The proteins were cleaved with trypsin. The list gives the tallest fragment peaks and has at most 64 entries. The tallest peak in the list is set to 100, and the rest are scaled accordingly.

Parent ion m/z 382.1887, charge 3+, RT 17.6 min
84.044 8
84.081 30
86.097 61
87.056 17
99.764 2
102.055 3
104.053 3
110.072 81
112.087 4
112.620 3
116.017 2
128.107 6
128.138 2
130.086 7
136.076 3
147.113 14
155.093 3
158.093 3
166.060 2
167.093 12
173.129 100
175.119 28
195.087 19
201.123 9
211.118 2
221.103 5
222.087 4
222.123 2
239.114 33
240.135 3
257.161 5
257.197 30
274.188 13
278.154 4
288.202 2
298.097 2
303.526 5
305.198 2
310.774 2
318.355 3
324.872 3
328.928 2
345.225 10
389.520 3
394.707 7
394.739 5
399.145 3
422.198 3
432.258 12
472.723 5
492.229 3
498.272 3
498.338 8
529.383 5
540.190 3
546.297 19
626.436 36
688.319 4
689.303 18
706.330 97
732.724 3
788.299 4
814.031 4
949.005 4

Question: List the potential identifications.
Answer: SLTHC[+57.0215]NSAVR
Certainty: firm, 99%

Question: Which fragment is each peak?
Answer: y1 at 175.119; y2 at 274.188; y3 at 345.225; y4 at 432.258; y5 at 546.297; y6 at 706.330; y7++ at 422.198; y8++ at 472.723; b2 at 201.123; y1-NH3 at 158.093; y2-NH3 at 257.161; y6-H2O at 688.319; y6-NH3 at 689.303; a2 at 173.129; TH-CO internal at 211.118; TH-H2O internal at 221.103; TH internal at 239.114; HC[+57.0215] internal at 298.097; THC[+57.0215] internal at 399.145; immonium L/I at 86.097; immonium N at 87.056; immonium H at 110.072; immonium R-NH3 at 112.087

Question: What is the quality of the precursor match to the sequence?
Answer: With a calculated m/z of 382.1891, the error comes to -1.1 ppm.

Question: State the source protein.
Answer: Ryanodine receptor related (A0A3Q0KS03), residues 5039 to 5048; number of other genes with the same peptide: 1.